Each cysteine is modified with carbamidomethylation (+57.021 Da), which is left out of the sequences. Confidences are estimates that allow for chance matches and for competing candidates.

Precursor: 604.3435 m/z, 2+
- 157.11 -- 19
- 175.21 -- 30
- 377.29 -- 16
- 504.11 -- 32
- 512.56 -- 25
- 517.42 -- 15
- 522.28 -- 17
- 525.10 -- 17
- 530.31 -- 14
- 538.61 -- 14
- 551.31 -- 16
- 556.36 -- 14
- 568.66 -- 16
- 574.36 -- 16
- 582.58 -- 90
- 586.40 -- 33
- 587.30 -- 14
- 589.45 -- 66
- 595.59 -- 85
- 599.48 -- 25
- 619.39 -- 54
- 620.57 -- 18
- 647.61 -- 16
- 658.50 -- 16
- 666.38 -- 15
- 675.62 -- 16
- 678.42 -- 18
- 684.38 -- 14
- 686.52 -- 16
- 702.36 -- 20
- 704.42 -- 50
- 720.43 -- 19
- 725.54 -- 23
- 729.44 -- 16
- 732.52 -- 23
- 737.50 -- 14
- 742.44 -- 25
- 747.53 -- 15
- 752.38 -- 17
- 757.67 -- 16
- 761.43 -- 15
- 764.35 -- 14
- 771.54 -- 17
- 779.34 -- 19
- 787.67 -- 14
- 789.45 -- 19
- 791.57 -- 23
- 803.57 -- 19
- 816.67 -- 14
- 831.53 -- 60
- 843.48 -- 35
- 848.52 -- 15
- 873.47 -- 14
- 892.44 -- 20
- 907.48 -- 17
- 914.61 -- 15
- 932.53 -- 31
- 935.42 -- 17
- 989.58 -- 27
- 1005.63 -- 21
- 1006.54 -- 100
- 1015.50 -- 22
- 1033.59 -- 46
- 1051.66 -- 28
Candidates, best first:
#1 AIYRDLVTTR	0.99
Mods: none
Molecular formula: C53H90N16O16
Share of listed intensity explained: 44%
Bonds covered: 7 of 9
Precursor neutral mass: 1206.672 Da
Fragment ions:
- 157.11 -- 19 <y(1)-H2O or a(2)>
- 175.21 -- 30 <y(1)>
- 377.29 -- 16 <y(3)>
- 504.11 -- 32 <n/a>
- 512.56 -- 25 <y(8)²⁺>
- 517.42 -- 15 <n/a>
- 522.28 -- 17 <n/a>
- 525.10 -- 17 <n/a>
- 530.31 -- 14 <n/a>
- 538.61 -- 14 <n/a>
- 551.31 -- 16 <n/a>
- 556.36 -- 14 <n/a>
- 568.66 -- 16 <n/a>
- 574.36 -- 16 <n/a>
- 582.58 -- 90 <n/a>
- 586.40 -- 33 <n/a>
- 587.30 -- 14 <n/a>
- 589.45 -- 66 <y(5)>
- 595.59 -- 85 <precursor-H2O²⁺>
- 599.48 -- 25 <n/a>
- 619.39 -- 54 <b(5)>
- 620.57 -- 18 <b(5) M+1>
- 647.61 -- 16 <n/a>
- 658.50 -- 16 <n/a>
- 666.38 -- 15 <n/a>
- 675.62 -- 16 <n/a>
- 678.42 -- 18 <n/a>
- 684.38 -- 14 <n/a>
- 686.52 -- 16 <n/a>
- 702.36 -- 20 <n/a>
- 704.42 -- 50 <y(6)>
- 720.43 -- 19 <n/a>
- 725.54 -- 23 <n/a>
- 729.44 -- 16 <n/a>
- 732.52 -- 23 <b(6)>
- 737.50 -- 14 <n/a>
- 742.44 -- 25 <n/a>
- 747.53 -- 15 <n/a>
- 752.38 -- 17 <n/a>
- 757.67 -- 16 <n/a>
- 761.43 -- 15 <n/a>
- 764.35 -- 14 <n/a>
- 771.54 -- 17 <n/a>
- 779.34 -- 19 <n/a>
- 787.67 -- 14 <n/a>
- 789.45 -- 19 <n/a>
- 791.57 -- 23 <n/a>
- 803.57 -- 19 <a(7)>
- 816.67 -- 14 <n/a>
- 831.53 -- 60 <b(7)>
- 843.48 -- 35 <y(7)-NH3>
- 848.52 -- 15 <n/a>
- 873.47 -- 14 <n/a>
- 892.44 -- 20 <n/a>
- 907.48 -- 17 <n/a>
- 914.61 -- 15 <b(8)-H2O>
- 932.53 -- 31 <b(8)>
- 935.42 -- 17 <n/a>
- 989.58 -- 27 <n/a>
- 1005.63 -- 21 <y(8)-H2O or a(9)>
- 1006.54 -- 100 <y(8)-NH3>
- 1015.50 -- 22 <n/a>
- 1033.59 -- 46 <b(9)>
- 1051.66 -- 28 <n/a>

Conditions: The protease here was trypsin. Recorded on Orbitrap Fusion Lumos. Fragment tolerance: 0.5 m/z.